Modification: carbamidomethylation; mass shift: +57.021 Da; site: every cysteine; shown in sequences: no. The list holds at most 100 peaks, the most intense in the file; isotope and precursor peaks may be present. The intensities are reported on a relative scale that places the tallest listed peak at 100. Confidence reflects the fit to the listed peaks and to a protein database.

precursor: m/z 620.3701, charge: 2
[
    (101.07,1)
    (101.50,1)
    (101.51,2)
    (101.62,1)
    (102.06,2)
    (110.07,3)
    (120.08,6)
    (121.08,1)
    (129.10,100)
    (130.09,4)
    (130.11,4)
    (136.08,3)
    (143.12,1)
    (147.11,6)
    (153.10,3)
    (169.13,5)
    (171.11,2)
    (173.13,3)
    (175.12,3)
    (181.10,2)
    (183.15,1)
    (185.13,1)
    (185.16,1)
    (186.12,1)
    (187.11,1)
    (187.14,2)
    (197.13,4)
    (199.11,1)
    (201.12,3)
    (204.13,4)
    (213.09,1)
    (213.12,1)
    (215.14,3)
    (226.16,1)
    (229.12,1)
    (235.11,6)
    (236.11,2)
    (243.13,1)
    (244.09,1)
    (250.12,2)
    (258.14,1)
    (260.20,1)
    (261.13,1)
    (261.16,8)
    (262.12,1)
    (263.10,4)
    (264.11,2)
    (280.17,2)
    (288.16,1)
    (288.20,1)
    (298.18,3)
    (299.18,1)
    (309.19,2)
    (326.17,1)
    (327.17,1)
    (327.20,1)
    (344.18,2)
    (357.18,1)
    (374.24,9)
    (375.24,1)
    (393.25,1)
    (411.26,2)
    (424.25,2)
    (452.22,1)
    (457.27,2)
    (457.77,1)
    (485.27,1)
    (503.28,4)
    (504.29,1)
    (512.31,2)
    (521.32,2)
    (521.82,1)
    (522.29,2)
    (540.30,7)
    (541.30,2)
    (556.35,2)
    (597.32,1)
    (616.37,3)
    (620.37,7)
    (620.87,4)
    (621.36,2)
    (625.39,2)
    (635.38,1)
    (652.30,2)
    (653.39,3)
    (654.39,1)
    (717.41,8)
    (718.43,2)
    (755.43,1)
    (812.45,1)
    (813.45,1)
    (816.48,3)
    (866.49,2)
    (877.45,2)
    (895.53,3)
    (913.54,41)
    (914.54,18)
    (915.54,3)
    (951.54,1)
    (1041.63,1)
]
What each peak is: 102.06 imm(E), 129.10 y1-H2O, 130.09 y1-NH3, 130.11 y1-H2O isotope, 147.11 y1, 171.11 a2, 181.10 b2-H2O, 186.12 y2-H2O, 187.11 y2-NH3, 199.11 b2, 204.13 y2, 261.16 y3, 280.17 int. PVT-H2O, 298.18 int. PVT, 299.18 int. PVT isotope, 309.19 b3-H2O, 326.17 int. TLE-H2O, 327.20 b3, 344.18 int. TLE, 357.18 int. ELGG, 374.24 y4, 375.24 y4 isotope, 411.26 int. PVTL, 424.25 b4, 457.27 y9^2+, 457.77 y9^2+ isotope, 485.27 y5-H2O, 503.28 y5, 504.29 y5 isotope, 512.31 y10-H2O^2+, 521.32 y10^2+, 521.82 y10^2+ isotope, 540.30 int. PVTLE, 541.30 int. PVTLE isotope, 616.37 y6, 620.37 parent^2+, 620.87 parent^2+ isotope, 653.39 int. PVTLEL, 654.39 int. PVTLEL isotope, 717.41 y7, 816.48 y8, 866.49 b8, 895.53 y9-H2O, 913.54 y9, 914.54 y9 isotope, 915.54 y9 2nd isotope, 1041.63 y10
Putative peptide: [Formyl]-GIKPVTLELGGK
Match confidence: highly likely
Mods: formylation on the N-terminus; Molecular formula: C56H98N14O17; Calculated monoisotopic mass: 1238.7234 Da; Bonds covered: 10 of 11; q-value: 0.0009; From protein: 4-trimethylaminobutyraldehyde dehydrogenase (ALDH9A1, P49189); Position in protein: 247-258; Neutral mass: 1238.726 Da; Order taken from the database: G1-I2

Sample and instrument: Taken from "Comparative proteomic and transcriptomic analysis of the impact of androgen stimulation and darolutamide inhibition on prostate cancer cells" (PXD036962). Organism(s): Homo sapiens. Recorded for this sample: strain: VCaP; material: prostate cancer cell line. The protease used was trypsin. Which instrument and fragmentation? Q Exactive Plus and HCD.